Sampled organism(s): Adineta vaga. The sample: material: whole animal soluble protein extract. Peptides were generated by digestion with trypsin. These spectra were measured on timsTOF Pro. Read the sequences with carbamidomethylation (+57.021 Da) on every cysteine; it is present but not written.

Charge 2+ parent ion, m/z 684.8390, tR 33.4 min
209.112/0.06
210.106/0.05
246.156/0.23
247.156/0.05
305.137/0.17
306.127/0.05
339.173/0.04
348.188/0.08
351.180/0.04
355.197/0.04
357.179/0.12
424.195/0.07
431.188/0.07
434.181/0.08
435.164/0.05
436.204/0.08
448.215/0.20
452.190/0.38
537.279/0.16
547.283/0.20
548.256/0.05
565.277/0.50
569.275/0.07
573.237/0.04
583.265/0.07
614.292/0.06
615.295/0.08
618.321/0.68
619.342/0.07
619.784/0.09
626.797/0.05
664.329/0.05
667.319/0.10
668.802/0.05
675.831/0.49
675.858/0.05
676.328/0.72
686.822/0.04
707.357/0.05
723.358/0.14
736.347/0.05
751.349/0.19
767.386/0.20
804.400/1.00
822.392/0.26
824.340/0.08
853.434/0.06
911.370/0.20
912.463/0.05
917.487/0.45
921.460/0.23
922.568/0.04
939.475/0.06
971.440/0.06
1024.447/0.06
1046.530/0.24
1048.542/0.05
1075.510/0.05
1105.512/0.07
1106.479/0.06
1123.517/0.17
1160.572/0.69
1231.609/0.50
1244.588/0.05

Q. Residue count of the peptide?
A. Residues: 12.

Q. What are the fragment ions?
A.
- y7, 804.400
- p-NH3²⁺, 676.328
- y10, 1160.572
- y6, 618.321
- y11, 1231.609
- b5, 565.277
- p-H2O²⁺, 675.831
- y8, 917.487
- b4, 452.190
- b7, 822.392
- y9, 1046.530
- y2, 246.156
- b8, 921.460
- y5, 547.283
- y4, 448.215
- b6, 751.349
- b3-H2O, 305.137
- b10, 1123.517
- a5, 537.279
- a6, 723.358
- internal NEL, 357.179
- b4-H2O, 434.181
- a4, 424.195
- b10-H2O, 1105.512
- y4-NH3, 431.188
- b4-NH3, 435.164

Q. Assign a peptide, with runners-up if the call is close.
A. HANELWAVSDAR - 0.99

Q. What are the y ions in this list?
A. y2, y4, y5, y6, y7, y8, y9, y10 and y11.

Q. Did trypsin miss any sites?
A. Zero missed sites.

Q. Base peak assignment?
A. That peak, m/z 804.400, is y7: the last 7 residues (WAVSDAR), charge 1+.